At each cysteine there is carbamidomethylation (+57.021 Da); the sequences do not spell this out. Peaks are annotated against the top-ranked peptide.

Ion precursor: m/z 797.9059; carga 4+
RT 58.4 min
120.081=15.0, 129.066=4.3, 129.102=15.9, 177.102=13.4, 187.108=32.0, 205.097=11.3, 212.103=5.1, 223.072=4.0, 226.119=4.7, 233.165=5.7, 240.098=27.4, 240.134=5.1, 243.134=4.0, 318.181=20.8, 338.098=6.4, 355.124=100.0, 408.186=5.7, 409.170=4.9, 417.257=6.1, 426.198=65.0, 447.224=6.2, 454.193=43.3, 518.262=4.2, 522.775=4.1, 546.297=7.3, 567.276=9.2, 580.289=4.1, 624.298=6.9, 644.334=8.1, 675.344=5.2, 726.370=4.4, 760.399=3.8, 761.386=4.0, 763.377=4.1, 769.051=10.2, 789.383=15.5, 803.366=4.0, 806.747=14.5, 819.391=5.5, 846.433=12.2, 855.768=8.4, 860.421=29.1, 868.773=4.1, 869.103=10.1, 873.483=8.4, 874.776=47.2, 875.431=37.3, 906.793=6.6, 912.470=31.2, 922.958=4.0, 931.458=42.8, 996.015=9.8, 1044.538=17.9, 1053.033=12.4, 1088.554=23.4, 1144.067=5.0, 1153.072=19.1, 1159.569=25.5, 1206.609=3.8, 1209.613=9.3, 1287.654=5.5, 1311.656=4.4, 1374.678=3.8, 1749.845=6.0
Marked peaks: F immonium at 120.081 | y1-18 at 129.102 | int(GF-28) at 177.102 | int(GF) at 205.097 | a2 at 212.103 | b2-17 at 223.072 | b2 at 240.098 | int(LE) at 243.134 | int(LGF) at 318.181 | b3-17 at 338.098 | b3 at 355.124 | y3 at 417.257 | a4 at 426.198 | int(GFLE) at 447.224 | b4 at 454.193 | y9(2+) at 522.775 | y4 at 546.297 | b5 at 567.276 | y10(2+) at 580.289 | b6 at 624.298 | y11(2+) at 644.334 | y5 at 675.344 | y20(3+) at 769.051 | y6 at 789.383 | y21(3+) at 806.747 | y22(3+) at 855.768 | y7 at 860.421 | y23(3+) at 874.776 | y24(3+) at 912.470 | y16-18(2+) at 922.958 | y8 at 931.458 | y17(2+) at 996.015 | y9 at 1044.538 | y18(2+) at 1053.033 | y19(2+) at 1088.554 | y20-18(2+) at 1144.067 | y20(2+) at 1153.072 | y10 at 1159.569 | y21(2+) at 1209.613 | y11 at 1287.654 | y23(2+) at 1311.656 | y15 at 1749.845
Candidate sequences:
1. [Gln->pyro-Glu]-QQDVLGFLEANKIGFEEKDIAANEENRK	very high, 99%
Mods: cyclisation to pyroglutamate on the N-terminus; Molecular formula: C139H218N38O48; Monoisotopic mass: 3187.5786 Da; Backbone bonds with an ion: 20 of 27; Species: Homo sapiens

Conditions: The sample is from Homo sapiens. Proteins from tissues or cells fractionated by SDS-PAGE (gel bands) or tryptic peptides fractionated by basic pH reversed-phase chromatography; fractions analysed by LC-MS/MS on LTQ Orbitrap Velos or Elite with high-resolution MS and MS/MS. Proteins were cut into peptides with trypsin. Frag. method: HCD.